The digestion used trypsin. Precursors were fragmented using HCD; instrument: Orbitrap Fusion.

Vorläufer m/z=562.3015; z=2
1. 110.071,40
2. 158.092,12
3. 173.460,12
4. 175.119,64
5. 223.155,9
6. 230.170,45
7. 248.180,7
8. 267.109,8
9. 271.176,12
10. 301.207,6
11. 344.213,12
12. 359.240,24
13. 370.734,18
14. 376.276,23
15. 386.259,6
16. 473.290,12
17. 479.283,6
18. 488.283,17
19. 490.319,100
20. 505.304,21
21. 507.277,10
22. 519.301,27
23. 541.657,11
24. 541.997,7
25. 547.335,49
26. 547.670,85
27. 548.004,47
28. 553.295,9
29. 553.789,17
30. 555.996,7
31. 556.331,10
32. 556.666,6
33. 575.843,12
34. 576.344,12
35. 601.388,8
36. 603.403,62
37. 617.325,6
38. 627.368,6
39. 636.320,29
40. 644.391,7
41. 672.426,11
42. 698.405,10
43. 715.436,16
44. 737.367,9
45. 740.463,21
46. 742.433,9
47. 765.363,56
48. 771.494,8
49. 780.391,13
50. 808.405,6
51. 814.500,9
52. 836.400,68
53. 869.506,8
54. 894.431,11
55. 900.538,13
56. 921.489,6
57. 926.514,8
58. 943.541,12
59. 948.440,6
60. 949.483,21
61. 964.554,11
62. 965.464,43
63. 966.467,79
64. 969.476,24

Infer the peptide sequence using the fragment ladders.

The 2+ precursor ion, m/z 562.3015, has neutral mass 1122.588 Da.

We read the y series from the C-terminus, starting from water plus a proton (19.018):
y1 175.119: +156.101 = R
y3 359.240: +184.121 = maybe A + L/I; order not shown
y4 488.283: +129.043 = E
y5 617.325: +129.042 = E
y6 780.391: +163.066 = Y
MH+ - last y ion: 343.20 = N with the terminal +229.16

Start at 1.007 (a proton) and follow the b series from the N-terminus:
b1 344.213: +343.206 = N with the terminal +229.16
b2 507.277: +163.064 = Y
b3 636.320: +129.043 = E
b4 765.363: +129.043 = E
b5 836.400: +71.037 = A
b6 949.483: +113.083 = L/I
Last b -> MH+ - H2O (whole peptide): 156.10 = R

The match is the peptide [TMT6plex]-NYEEALR. Its calculated mass is 1122.587 Da. Telling L from I takes more than these masses.

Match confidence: very high
Assigned peaks: y1 175.119, y3 359.240, y4 488.283, y5 617.325, y6 780.391, b1 344.213, b2 507.277, b3 636.320, b4 765.363, b5 836.400, b6 949.483, y1-NH3 158.092, y2-NH3 271.176, a2 479.283, a4 737.367, a5 808.405, a6 921.489, p-H2O^2+ 553.295, p-NH3^2+ 553.789, cleaved tag 230.170